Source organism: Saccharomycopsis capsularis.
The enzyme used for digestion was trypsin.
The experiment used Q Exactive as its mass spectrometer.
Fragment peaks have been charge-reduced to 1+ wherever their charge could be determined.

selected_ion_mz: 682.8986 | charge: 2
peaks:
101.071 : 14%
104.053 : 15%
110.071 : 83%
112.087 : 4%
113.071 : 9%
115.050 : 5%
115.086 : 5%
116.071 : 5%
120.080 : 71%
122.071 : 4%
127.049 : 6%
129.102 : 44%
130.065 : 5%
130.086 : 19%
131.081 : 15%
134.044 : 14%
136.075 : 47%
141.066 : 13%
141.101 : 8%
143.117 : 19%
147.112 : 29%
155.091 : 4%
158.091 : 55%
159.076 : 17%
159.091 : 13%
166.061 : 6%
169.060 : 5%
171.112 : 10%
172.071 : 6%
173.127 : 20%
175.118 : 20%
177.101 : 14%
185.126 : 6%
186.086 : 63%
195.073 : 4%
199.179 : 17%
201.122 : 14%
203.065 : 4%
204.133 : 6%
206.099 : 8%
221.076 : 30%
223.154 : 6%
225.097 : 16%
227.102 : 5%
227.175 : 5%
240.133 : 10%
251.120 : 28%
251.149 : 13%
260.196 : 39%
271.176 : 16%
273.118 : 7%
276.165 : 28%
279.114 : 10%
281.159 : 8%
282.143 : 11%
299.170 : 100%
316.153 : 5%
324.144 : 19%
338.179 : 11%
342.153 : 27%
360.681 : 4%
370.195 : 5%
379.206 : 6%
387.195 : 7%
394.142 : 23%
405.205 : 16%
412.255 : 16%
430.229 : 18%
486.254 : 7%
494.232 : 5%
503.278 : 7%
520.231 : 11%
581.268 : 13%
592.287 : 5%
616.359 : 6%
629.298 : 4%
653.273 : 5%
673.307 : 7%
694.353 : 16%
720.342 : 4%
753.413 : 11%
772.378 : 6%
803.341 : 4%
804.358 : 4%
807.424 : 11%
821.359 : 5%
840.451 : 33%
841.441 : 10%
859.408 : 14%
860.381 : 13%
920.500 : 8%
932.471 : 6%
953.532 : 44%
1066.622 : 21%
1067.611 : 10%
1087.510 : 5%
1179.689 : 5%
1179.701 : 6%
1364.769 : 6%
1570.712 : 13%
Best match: NALLISHLQDLK 99%
PTMs: none; Mass error: +0.2 ppm; Explained intensity: 43%; Bonds covered: 9 of 11; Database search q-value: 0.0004
Peaks accounted for: 147.11 -> y1 | 260.20 -> y2 | 503.28 -> y4 | 616.36 -> y5 | 753.41 -> y6 | 840.45 -> y7 | 953.53 -> y8 | 1066.62 -> y9 | 1179.70 -> y10 | 186.09 -> b2 | 299.17 -> b3 | 412.26 -> b4 | 129.10 -> y1-H2O | 130.09 -> y1-NH3 | 486.25 -> y4-NH3 | 169.06 -> b2-NH3 | 281.16 -> b3-H2O | 282.14 -> b3-NH3 | 158.09 -> a2 | 271.18 -> a3 | 338.18 -> int. ISH | 379.21 -> int. HLQ | 494.23 -> int. HLQD | 101.07 -> Imm-Q | 110.07 -> Imm-H